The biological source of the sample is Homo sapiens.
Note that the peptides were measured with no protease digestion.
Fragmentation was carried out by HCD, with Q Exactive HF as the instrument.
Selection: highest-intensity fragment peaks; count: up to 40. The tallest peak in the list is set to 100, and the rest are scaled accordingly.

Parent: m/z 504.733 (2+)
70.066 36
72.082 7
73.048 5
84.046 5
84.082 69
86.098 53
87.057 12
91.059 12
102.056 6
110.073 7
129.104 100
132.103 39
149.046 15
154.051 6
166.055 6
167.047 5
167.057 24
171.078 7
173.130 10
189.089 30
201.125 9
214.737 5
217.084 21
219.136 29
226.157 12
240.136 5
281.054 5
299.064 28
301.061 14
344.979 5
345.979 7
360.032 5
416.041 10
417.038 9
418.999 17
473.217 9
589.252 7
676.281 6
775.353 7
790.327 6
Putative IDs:
* SEKEDSNSL | very strong, 99%
Formula: C39H65N11O20; Calculated mass: 1007.4407 Da; Intensity explained: 44%; Bond coverage: 5 of 8; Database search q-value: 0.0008; Protein match: Rab9 effector protein with kelch motifs (RABEPK, Q7Z6M1)
Peak identities:
m/z 84.046: Imm-E-H2O
m/z 84.082: Imm-K-NH3
m/z 86.098: Imm-L/I
m/z 87.057: Imm-N
m/z 102.056: Imm-E
m/z 132.103: y(1)
m/z 189.089: a(2)
m/z 201.125: y(2)-H2O
m/z 217.084: b(2)
m/z 219.136: y(2)
m/z 589.252: b(5)
m/z 676.281: b(6)
m/z 775.353: y(7)-NH3
m/z 790.327: b(7)